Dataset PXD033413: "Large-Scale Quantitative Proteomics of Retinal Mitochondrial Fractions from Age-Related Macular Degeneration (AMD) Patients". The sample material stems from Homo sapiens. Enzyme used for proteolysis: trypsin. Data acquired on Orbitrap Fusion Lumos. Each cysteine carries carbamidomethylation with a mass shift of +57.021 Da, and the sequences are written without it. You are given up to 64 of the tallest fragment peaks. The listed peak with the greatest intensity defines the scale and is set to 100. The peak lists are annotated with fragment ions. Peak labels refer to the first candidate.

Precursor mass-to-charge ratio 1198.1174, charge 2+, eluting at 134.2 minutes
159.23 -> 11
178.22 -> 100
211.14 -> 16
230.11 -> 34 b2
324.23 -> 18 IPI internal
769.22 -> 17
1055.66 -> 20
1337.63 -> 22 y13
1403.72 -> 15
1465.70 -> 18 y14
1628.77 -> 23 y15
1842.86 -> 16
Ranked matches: {"TQIPILTYQGGSVEAAQAFLCK": "tentative"}